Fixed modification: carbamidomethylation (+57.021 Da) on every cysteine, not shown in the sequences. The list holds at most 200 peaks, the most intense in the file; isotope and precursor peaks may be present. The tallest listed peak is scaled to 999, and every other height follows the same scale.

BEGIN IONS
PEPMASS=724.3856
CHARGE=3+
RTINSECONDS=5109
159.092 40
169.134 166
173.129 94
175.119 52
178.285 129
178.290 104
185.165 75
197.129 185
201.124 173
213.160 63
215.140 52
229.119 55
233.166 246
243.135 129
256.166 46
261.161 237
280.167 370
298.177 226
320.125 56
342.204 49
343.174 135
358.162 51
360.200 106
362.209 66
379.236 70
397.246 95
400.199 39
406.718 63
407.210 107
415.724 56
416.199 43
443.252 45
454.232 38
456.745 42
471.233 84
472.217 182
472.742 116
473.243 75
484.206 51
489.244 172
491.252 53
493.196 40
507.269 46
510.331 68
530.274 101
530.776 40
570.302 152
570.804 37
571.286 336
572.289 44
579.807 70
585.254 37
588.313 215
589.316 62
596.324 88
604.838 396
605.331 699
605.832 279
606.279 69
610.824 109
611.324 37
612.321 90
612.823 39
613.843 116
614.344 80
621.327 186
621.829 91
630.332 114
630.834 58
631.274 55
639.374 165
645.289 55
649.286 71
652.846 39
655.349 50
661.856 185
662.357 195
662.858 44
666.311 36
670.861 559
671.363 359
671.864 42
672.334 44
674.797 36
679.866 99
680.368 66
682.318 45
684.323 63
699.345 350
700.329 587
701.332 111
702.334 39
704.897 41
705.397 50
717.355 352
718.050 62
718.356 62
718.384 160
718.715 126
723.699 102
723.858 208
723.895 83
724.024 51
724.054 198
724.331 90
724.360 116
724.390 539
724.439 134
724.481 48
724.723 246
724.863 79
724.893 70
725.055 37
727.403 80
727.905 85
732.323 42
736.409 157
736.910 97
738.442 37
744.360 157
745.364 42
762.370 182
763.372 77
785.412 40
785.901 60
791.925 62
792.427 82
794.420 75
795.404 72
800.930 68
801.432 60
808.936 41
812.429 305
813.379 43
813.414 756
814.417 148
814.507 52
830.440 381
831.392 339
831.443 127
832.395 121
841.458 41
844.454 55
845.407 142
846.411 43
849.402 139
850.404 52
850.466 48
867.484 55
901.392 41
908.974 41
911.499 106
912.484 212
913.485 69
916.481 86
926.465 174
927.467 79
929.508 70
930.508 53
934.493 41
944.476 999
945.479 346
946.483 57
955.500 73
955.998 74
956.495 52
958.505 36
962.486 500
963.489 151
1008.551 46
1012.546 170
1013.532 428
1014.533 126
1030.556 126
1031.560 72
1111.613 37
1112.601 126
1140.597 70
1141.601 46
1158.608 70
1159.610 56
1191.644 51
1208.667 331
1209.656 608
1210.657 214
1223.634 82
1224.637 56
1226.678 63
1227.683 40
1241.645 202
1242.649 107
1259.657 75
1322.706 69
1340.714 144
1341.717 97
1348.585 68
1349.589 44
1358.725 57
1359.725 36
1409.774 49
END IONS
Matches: unknown
Neutral mass: 2170.135 Da

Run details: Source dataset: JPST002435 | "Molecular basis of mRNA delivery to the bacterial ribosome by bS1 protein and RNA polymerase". Sampled organism(s): Escherichia coli. Conditions of this sample: fraction: peptide SEC fraction 8. Enzyme: trypsin. Mass spectrometer Orbitrap Fusion Lumos, fragmentation HCD.